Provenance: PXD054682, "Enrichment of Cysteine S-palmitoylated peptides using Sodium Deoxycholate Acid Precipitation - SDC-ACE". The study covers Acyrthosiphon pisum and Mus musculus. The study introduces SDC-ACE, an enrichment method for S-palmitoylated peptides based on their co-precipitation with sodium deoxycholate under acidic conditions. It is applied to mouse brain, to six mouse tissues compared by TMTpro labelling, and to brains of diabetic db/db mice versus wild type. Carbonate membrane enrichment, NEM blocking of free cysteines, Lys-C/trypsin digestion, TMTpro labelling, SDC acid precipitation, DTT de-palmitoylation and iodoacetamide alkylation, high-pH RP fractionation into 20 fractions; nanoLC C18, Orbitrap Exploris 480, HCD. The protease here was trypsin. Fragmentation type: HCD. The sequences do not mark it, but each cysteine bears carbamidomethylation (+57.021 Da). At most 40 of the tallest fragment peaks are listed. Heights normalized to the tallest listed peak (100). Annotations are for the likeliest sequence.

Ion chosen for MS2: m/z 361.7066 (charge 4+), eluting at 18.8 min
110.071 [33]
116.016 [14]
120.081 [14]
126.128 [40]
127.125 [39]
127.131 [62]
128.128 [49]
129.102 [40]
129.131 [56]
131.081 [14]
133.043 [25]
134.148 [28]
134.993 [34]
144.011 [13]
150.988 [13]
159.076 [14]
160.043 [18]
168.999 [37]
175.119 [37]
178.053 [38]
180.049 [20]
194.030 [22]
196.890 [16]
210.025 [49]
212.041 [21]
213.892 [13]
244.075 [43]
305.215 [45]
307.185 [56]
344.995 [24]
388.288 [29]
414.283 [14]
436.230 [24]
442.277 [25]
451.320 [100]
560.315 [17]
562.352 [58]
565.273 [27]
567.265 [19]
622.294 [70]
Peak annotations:
175.12,y1
560.32,y4
442.28,b4
414.28,a4
Peptide call: IRATVNTQEQKR - fairly confident
Explained intensity: 7% | Backbone bonds with an ion: 3 of 11 | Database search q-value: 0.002 | Protein's organism: Mus musculus